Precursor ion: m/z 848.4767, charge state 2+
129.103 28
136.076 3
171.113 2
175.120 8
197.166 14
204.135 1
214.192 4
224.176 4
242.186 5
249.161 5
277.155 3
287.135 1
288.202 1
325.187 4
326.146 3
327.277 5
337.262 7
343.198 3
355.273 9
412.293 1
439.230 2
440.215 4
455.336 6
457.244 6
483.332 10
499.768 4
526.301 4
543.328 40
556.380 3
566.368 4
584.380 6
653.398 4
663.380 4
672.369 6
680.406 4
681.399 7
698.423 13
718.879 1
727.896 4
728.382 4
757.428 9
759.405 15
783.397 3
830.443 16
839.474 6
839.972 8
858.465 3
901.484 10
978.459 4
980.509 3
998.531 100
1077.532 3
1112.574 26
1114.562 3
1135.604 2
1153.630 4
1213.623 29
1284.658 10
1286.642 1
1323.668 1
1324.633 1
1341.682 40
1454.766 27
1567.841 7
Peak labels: y10 (998.531), y5 (543.328), y14 (1341.682), y12 (1213.623), y15 (1454.766), y11 (1112.574), y8 (830.443), y7 (759.405), b7 (698.423), y9 (901.484), y13 (1284.658), b5 (483.332), b3 (355.273), y1 (175.120), precursor-NH3++ (839.972), b7-NH3 (681.399), b3-H2O (337.262), y16 (1567.841), b6 (584.380), y6 (672.369), precursor-H2O++ (839.474), a5 (455.336), a3 (327.277), b2 (242.186), b12 (1153.630), y5-NH3 (526.301), y15++ (727.896), b6-H2O (566.368), y10++ (499.768), a2 (214.192), b7-H2O (680.406), b2-H2O (224.176), internal-IGAT (343.198), y10-H2O (980.509), b12-H2O (1135.604), internal-IG (171.113), y14-H2O (1323.668), b4 (412.293), y15-H2O++ (718.879), y2 (288.202), internal-ATN (287.135)
Suggested sequence: KIIGATNPAASEPGTIR
Match confidence: confident, 99%
Modifications: none
Elemental formula: C73H126N22O24
Monoisotopic mass: 1694.9315 Da
Precursor mass error: +4.3 ppm
Bond coverage: 14 of 16
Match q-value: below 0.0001
Source protein: Nucleoside diphosphate kinase 1 (NDK1, P39207)
Observed mass: 1694.939 Da
Order not shown by the fragments: P13-T15

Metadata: Taxonomy: Arabidopsis thaliana. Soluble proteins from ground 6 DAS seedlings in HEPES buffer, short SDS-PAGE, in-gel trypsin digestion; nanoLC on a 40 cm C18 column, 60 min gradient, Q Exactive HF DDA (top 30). Recorded for this sample: strain: Col-0; genotype: wild type; material: seedlings (cotyledons); treatment: none (no lincomycin); time: 6 days after sowing; extract: soluble protein fraction. Proteolysis: trypsin.